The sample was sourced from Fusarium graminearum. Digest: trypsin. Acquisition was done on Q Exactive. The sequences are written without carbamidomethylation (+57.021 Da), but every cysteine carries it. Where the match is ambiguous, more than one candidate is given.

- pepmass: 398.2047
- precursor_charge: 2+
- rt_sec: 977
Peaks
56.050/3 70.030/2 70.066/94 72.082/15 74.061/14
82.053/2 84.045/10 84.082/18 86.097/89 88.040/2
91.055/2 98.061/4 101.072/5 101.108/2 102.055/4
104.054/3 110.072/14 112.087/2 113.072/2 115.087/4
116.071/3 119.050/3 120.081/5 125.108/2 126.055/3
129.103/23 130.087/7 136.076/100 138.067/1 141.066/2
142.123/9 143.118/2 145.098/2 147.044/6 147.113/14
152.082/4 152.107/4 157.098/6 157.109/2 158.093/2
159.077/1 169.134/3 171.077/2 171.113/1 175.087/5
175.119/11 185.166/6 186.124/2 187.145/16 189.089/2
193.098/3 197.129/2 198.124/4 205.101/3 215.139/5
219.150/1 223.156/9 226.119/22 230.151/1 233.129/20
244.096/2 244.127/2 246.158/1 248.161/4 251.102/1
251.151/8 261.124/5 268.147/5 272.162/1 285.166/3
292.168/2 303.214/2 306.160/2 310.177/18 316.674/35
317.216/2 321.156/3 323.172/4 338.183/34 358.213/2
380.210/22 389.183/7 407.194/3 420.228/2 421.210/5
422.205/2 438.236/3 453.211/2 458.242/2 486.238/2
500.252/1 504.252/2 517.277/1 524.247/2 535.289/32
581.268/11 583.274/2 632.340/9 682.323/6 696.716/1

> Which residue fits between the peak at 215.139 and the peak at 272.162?
The match is glycine (G): gap 57.023, residue mass 57.021.

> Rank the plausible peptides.
LTGADYR
Estimated probability: 0.99
Also possible: none

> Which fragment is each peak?
y1 = 175.119, y2 = 338.183, y3 = 453.211, y4 = 524.247, y5 = 581.268, y6 = 682.323, b2 = 215.139, b3 = 272.162, y1-18 = 157.109, y1-17 = 158.093, y2-17 = 321.156, b2-18 = 197.129, a2 = 187.145, imm(T) = 74.061, imm(L/I) = 86.097, imm(D) = 88.040, imm(R-17) = 112.087, imm(Y) = 136.076